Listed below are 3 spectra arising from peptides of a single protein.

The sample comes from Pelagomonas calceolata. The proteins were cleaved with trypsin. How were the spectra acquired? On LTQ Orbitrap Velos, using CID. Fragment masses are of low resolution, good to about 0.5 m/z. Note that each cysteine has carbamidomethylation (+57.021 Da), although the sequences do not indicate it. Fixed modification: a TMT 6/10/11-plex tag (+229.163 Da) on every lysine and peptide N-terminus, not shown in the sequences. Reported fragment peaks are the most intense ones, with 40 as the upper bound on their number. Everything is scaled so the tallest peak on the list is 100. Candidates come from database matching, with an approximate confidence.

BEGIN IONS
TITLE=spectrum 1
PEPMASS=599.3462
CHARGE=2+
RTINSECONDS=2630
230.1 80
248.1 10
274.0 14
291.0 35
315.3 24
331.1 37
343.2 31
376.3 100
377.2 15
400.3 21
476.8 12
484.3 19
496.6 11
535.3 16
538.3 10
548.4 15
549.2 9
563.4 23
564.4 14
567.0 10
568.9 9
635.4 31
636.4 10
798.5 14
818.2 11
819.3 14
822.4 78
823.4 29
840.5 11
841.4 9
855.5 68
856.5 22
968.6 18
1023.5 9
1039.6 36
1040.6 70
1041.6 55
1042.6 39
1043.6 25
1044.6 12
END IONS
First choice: IGYGSDK
Estimated confidence: probable, 95%
Fragment annotation: 376.3 (y1), 635.4 (y4), 798.5 (y5), 855.5 (y6), 343.2 (b1), 400.3 (b2), 563.4 (b3), 822.4 (b6), 315.3 (a1), 535.3 (a3), 377.2 (y1 isotope), 636.4 (y4 isotope), 823.4 (b6 isotope), 856.5 (y6 isotope)

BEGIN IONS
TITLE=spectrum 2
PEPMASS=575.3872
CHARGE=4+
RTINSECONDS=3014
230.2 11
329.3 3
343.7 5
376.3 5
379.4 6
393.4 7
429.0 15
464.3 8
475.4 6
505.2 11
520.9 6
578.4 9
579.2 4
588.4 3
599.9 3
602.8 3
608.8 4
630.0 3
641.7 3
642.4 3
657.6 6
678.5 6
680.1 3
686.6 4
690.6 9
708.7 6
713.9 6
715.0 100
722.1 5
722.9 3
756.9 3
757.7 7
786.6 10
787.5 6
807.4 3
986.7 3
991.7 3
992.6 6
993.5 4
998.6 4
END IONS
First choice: VKVAALDKPTIVK
Estimated confidence: confident, 99%
Fragment annotation: 376.3 (y1), 475.4 (y2), 588.4 (y3), 786.6 (y5), 630.0 (y7^2+), 722.1 (y9^2+), 329.3 (b1), 429.0 (b4^2+), 464.3 (b5^2+), 520.9 (b6^2+), 578.4 (b7^2+), 505.2 (b8^3+), 787.5 (y5 isotope)

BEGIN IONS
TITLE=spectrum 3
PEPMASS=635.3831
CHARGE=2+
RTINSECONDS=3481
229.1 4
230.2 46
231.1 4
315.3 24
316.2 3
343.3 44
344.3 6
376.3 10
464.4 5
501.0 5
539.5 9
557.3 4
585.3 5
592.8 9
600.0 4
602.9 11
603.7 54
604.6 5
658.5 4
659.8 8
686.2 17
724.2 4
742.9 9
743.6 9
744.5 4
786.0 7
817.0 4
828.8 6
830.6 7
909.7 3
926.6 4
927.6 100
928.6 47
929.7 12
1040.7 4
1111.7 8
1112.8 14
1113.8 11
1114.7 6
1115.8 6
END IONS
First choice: LPSGFYK
Estimated confidence: confident, 99%
Fragment annotation: 376.3 (y1), 539.5 (y2), 686.2 (y3), 830.6 (y5), 927.6 (y6), 464.4 (y6^2+), 343.3 (b1), 909.7 (y6-H2O), 315.3 (a1), 928.6 (y6 isotope)

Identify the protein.
60S ribosomal protein L32 (PECAL_2P07940, A0A8J2SJ03).

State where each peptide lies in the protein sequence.
VKVAALDKPTIVK (2-14), IGYGSDK (59-65), LPSGFYK (71-77).

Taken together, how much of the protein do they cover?
The peptides cover 27 of the 135 residues, i.e. 20%.